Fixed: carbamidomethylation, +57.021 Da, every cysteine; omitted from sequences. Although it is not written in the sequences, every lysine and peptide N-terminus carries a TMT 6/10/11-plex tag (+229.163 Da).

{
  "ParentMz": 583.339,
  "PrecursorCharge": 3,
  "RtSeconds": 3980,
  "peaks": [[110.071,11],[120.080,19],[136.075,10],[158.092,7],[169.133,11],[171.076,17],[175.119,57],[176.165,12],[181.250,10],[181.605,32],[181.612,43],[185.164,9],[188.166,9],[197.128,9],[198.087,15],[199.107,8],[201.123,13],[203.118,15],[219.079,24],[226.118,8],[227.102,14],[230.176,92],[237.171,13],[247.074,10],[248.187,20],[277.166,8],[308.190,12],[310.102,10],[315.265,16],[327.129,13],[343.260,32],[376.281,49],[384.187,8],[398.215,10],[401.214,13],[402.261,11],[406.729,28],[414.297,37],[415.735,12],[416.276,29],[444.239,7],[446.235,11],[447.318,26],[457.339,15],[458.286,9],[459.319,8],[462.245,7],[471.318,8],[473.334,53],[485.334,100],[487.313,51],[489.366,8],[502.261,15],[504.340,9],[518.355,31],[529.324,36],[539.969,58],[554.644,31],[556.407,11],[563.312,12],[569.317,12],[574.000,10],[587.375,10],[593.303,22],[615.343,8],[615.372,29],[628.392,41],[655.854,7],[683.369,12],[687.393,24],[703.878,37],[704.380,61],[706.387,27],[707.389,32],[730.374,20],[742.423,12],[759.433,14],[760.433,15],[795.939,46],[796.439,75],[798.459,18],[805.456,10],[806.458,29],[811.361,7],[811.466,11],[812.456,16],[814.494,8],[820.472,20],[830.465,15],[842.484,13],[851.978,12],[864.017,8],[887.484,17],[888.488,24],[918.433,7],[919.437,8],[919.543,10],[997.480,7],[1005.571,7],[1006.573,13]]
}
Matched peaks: y1 +R = 175.119; y4 +AAE = 446.235; y5 +F = 593.303; y6 +L = 706.387; y7 +V = 805.456; y9 +SL = 1005.571; y1-NH3 = 158.092; y13-H2O^2+ = 707.389; immonium F = 120.080
Candidate: SVAQQSLVLFAAER, probability 99%
Formula: C75[13C]4H131N20[15N]O23
Bond coverage: 6 of 13
Species: Escherichia coli
Termini: one end was not made by the enzyme
Order not shown by the fragments: S1-Q5, S6-L7, A11-E13

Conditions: The origin of the sample is Escherichia coli. Sample conditions: strain: DH5-alpha; material: cell lysate digest; medium: LB broth. The protein sample was treated with trypsin for digestion. Acquired on Orbitrap Fusion with HCD.